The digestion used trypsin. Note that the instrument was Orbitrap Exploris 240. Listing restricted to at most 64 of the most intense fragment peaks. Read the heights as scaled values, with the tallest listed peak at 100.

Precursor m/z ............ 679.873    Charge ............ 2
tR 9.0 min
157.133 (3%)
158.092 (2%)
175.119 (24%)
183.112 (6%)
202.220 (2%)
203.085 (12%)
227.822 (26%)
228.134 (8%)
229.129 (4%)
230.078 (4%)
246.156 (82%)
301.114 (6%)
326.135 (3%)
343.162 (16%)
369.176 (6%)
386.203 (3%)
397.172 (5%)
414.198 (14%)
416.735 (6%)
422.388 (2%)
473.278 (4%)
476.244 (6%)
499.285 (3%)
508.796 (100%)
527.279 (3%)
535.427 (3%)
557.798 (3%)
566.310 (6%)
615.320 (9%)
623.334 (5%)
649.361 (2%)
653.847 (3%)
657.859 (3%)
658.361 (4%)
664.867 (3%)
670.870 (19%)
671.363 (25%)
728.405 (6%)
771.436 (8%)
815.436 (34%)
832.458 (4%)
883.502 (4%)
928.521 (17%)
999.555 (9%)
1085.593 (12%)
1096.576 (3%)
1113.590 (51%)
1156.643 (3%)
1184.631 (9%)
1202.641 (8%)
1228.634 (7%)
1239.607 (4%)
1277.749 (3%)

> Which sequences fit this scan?
LNDALSLRTEAR
Estimated probability: 99%

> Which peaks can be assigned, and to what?
158.092 is y1-NH3, 175.119 is y1, 228.134 is b2, 229.129 is y2-NH3, 230.078 is internal ND, 246.156 is y2, 301.114 is internal NDA, 326.135 is b3-NH3, 343.162 is b3, 386.203 is a4, 397.172 is b4-NH3, 414.198 is b4, 416.735 is y7(2+), 473.278 is y8(2+), 476.244 is y4, 499.285 is a5, 508.796 is y9(2+), 527.279 is b5, 557.798 is y10-NH3(2+), 566.310 is y10(2+), 615.320 is y5-NH3, 623.334 is y11(2+), 670.870 is precursor-H2O(2+), 671.363 is precursor-NH3(2+), 728.405 is y6-NH3, 815.436 is y7-NH3, 832.458 is y7, 883.502 is b8, 928.521 is y8-NH3, 999.555 is y9-NH3, 1085.593 is a10, 1113.590 is b10, 1184.631 is b11, 1228.634 is y11-NH3

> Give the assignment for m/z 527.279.
The signal at m/z 527.279 corresponds to b5, namely the first 5 residues (LNDAL), charge 1+.

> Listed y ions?
y1, y2, y4, y7, y8, y9, y10 and y11.

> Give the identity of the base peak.
The peak at m/z 508.796 comes from y9(2+), that is, the last 9 residues (ALSLRTEAR), charge 2+.

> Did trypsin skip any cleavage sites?
The chain stayed uncut after R8, which makes 1.